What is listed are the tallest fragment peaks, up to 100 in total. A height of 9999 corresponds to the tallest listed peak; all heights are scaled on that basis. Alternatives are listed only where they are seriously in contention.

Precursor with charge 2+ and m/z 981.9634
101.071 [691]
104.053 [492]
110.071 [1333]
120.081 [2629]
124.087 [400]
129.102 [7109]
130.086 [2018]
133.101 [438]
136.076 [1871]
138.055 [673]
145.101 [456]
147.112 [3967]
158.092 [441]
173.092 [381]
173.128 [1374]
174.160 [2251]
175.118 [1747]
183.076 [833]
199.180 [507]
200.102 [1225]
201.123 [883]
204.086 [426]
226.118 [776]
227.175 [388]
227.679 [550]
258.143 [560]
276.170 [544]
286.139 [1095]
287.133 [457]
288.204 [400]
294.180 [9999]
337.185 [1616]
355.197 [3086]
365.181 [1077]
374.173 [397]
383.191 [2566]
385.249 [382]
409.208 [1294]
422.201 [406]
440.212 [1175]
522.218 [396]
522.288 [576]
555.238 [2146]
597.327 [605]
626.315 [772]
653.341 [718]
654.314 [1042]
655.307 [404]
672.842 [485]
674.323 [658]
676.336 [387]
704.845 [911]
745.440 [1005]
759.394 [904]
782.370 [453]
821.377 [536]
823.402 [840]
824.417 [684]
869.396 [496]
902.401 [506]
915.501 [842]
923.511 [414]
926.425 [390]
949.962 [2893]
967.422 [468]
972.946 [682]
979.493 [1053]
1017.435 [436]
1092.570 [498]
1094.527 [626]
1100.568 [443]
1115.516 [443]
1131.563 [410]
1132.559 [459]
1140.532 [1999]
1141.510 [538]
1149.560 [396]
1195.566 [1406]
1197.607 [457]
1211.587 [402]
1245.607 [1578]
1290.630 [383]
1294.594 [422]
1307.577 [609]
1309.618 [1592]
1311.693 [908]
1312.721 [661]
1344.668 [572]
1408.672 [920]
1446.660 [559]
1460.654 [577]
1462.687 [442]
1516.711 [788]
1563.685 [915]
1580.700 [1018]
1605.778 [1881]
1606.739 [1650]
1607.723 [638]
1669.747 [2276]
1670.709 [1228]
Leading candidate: [Gln->pyro-Glu]-QATVGDVNTDRPGM[Oxidation]LDFK
ID confidence: probable, 95%
PTMs: cyclisation to pyroglutamate on the N-terminus and oxidation on M14
Mass error: -1.6 ppm
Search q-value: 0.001
Observed mass: 1961.912 Da
Ion assignments:
- y1 +K, 147.112
- y2 +F, 294.180
- y3 +D, 409.208
- y4 +L, 522.288
- y7 +PGM[Oxidation], 823.402
- y8 +R, 979.493
- y9 +D, 1094.527
- y10 +T, 1195.566
- y11 +N, 1309.618
- y11^2, 655.307
- y12 +V, 1408.672
- y12^2, 704.845
- b2 +[Gln->pyro-Glu]-QA, 183.076
- b4 +TV, 383.191
- b5 +G, 440.212
- b6 +D, 555.238
- b7 +V, 654.314
- b9 +NT, 869.396
- b11 +DR, 1140.532
- b13 +PG, 1294.594
- b16 +M[Oxidation]LD, 1669.747
- y1-18, 129.102
- y1-17, 130.086
- y2-18, 276.170
- y8-64, 915.501
- y12-64^2, 672.842
- y14-17, 1563.685
- b4-18, 365.181
- b5-18, 422.201
- a4, 355.197
- a7, 626.315
- prec-64^2, 949.962
- prec-18^2, 972.946
- internal AT, 173.092
- internal TV-28, 173.128
- internal TV, 201.123
- internal TVG, 258.143
- immonium Q, 101.071
- immonium M, 104.053
- immonium F, 120.081

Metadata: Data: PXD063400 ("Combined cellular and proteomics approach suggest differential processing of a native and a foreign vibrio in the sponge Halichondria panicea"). Conditions of this sample: organism: Halichondria panicea; material: dissociated sponge cells. Protease: trypsin. Which instrument and fragmentation? Q Exactive Plus and HCD.